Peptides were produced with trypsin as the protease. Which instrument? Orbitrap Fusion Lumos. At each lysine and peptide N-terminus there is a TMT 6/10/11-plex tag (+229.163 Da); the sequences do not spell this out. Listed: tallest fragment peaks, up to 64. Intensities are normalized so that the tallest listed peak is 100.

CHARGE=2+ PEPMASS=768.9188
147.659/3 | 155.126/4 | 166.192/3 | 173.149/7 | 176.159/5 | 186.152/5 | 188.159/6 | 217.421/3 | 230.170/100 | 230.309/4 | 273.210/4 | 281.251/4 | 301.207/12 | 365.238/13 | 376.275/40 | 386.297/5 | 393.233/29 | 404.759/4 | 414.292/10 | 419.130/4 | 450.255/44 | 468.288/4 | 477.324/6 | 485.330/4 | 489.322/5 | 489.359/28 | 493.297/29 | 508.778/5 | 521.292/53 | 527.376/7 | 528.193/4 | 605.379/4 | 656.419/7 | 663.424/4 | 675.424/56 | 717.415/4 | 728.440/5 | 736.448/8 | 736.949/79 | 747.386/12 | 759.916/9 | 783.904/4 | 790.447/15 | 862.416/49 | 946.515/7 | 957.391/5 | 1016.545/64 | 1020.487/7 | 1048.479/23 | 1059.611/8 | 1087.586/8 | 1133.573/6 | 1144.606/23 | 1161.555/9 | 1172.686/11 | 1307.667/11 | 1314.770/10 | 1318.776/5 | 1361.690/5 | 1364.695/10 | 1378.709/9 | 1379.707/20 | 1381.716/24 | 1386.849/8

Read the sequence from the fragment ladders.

Precursor m/z 768.9188, charge 2+, neutral mass 1535.823 Da.

From a start of water plus a proton (19.018), the y ions read from the C-terminal end:
y1 376.275: +357.257 = K(+229.16)
y2 489.359: +113.084 = L/I
y 675.424: +186.065 = possibly W, or A + D, or E + G
y 790.447: +115.023 = D
y 1016.545: +226.098 = possibly E + P
y 1087.586: +71.041 = A
y 1144.606: +57.020 = G
Last y -> MH+ (whole peptide): 392.22 = Y with the terminal +229.16

In the b series, reading runs from the N-terminus and begins at a proton (1.007):
b1 393.233: +392.226 = Y with the terminal +229.16
b2 450.255: +57.022 = G
b3 521.292: +71.037 = A
b5 747.386: +226.094 = possibly E + P
b6 862.416: +115.030 = D
b 1048.479: +186.063 = possibly W, or A + D, or E + G
b 1161.555: +113.076 = L/I
Final b -> MH+ less water: 357.26 = K(+229.16)

The steps fix YGA[226.094 Da]D[186.063 Da]LK, where a mass stands for residues that they leave open. L stands for leucine or isoleucine, which have the same mass.

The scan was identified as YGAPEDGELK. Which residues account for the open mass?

PE accounts for the 226.094 gap (calc. 226.095).
GE accounts for the 186.063 gap (calc. 186.064).
The peptide's calculated mass is 1535.824 Da.

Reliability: 0.99
Assignments:
230.17,whole tag
365.24,a1
376.28,y1
393.23,b1
450.26,b2
489.36,y2
493.30,a3
508.78,y7(2+)
521.29,b3
528.19,int(PEDGE)
675.42,y4
747.39,b5
759.92,prec-18(2+)
790.45,y5
862.42,b6
1016.55,y7
1020.49,a8
1048.48,b8
1087.59,y8
1133.57,a9
1144.61,y9
1161.56,b9